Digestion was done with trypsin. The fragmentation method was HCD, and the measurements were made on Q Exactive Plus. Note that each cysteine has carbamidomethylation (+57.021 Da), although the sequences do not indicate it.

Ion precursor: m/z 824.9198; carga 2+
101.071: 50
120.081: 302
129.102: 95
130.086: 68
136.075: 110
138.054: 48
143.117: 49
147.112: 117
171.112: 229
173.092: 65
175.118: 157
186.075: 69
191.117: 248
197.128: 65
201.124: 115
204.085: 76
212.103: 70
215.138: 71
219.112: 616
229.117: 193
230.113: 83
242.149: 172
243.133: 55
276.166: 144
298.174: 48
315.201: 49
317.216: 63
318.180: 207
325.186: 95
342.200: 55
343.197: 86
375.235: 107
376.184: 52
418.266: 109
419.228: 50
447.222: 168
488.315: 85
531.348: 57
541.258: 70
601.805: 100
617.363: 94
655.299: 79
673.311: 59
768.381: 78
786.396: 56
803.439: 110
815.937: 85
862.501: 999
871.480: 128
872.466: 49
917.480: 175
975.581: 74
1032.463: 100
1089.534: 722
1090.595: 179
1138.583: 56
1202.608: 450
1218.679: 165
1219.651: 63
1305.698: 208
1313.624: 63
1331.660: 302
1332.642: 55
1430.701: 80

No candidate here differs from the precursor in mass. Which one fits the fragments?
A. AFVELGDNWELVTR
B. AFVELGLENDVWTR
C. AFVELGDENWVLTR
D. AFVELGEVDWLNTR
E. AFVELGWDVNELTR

A, which is AFVELGDNWELVTR.

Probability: 0.99
Annotation:
y9	1089.534
b2	219.112
y10	1202.608
y11	1331.660
imm. F	120.081
a2	191.117
b3	318.180
internal VE	229.117
y7	917.480
b4	447.222
y1	175.118
y2	276.166
internal VT	201.124
y6	803.439
y3	375.235
y10++	601.805
b9	1032.463
y5	617.363
y4	488.315
y12	1430.701
internal EL-CO	215.138
y11-H2O	1313.624
internal VEL	342.200
internal EL	243.133
internal FVE	376.184
a4	419.228
Another precursor seems to contribute: LGATSEGGIPSFLTGLK [z=2] - y1 147.112, b2 171.112, b3 242.149, y3 317.216, b4 343.197, y4 418.266, y5 531.348, b8 673.311, b9 786.396, y8 862.501, y9 975.581, y13 1305.698